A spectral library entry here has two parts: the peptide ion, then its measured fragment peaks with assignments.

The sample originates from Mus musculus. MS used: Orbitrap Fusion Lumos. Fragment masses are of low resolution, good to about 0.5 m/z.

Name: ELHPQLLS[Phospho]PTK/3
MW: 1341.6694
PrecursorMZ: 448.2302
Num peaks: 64
129.1 36 y1-18
130.1 34
136.0 22
147.1 30 y1
149.0 24
150.0 13
167.0 19
175.1 28
181.1 16
183.1 16
197.1 17
198.1 12
199.1 13
223.1 16
224.1 15
226.1 26
227.1 13
233.2 12
235.2 13
248.1 20 y2
250.1 13
258.2 14
272.0 13
294.2 16
328.2 23
334.1 38
335.2 13
342.0 18
343.0 32
344.1 49
345.2 47
346.2 16
347.4 13
360.0 22
361.1 29
362.1 100
363.1 37
373.1 14
380.2 19 b3
381.2 16
397.2 15
399.5 15
403.1 13
404.1 13
414.2 41 y4-98
415.2 13 y4-98 isotope
416.0 15
420.2 19
424.4 16
430.2 19
431.2 15
442.3 25
443.1 12
459.2 13 b4-18
476.3 35
477.3 16
527.3 44
528.3 19
559.4 14
587.2 51
588.2 21
605.4 13
640.4 15
700.4 16
Conf.: 0.99

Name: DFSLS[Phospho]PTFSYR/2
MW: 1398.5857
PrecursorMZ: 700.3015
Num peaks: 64
129.1 33
130.1 32
136.0 45 Imm-Y
157.1 30 y1-18
159.1 24
169.1 36
173.1 21
175.1 48 y1
183.1 26
185.1 20
195.1 24
201.1 22
211.1 27
212.1 21
213.2 19
217.1 22
227.1 25
229.0 36
235.2 100 a2
240.1 24
258.1 19
263.2 42 b2
270.1 34
272.2 26
296.2 27
312.2 24
314.1 20
328.0 21
332.1 27 b3-18
341.1 33
350.0 20 b3
363.1 20
373.1 24
380.2 21
386.0 33 y6^2+
411.4 23
420.4 65 y7-98^2+
425.2 48 y3
438.3 24
442.4 24
445.3 21 b4-18
455.3 22
472.3 21
482.4 21
502.5 20
511.3 21
549.4 25
556.3 20
572.3 20 y4
576.7 20
602.3 44
652.2 50
673.4 25 y5
770.4 71 y6
771.4 27 y6 isotope
839.4 24 y7-98
840.3 19
866.5 47
867.4 30
952.6 29 y8-98
953.4 22 y8-98 isotope
1039.6 47 y9-98
1040.6 28 y9-98 isotope
1206.6 31
Conf.: 0.98